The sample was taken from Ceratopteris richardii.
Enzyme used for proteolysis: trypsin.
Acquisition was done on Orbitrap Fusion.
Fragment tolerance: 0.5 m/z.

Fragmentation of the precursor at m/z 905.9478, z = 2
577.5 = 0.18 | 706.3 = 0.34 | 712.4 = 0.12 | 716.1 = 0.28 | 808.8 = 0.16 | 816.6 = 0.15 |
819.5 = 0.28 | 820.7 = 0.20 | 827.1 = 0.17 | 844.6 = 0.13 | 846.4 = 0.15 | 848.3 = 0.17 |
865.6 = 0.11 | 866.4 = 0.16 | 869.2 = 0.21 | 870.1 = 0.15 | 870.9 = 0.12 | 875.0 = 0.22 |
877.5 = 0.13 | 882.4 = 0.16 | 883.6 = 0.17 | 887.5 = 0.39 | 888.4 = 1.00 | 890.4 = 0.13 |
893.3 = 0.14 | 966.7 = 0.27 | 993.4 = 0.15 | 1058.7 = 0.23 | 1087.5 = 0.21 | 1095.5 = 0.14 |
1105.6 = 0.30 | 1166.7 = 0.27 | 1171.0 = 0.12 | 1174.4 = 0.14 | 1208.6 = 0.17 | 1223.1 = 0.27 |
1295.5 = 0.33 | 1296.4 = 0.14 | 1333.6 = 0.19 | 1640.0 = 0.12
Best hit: EETGVEAEFLEVFGVR
Assignment confidence: near certain, 99%
Mods: none
Molecular formula: C81H123N19O28
Cleavages seen: 8 of 15
Protein's organism: Ceratopteris richardii
Precursor neutral mass: 1809.881 Da
Peak assignments: 706.3 is y6, 1295.5 is y11, 1105.6 is b10, 819.5 is y7, 966.7 is y8, 1166.7 is y10, 1087.5 is b10-H2O, 1333.6 is b12, 577.5 is y5, 1296.4 is y11+i, 1095.5 is y9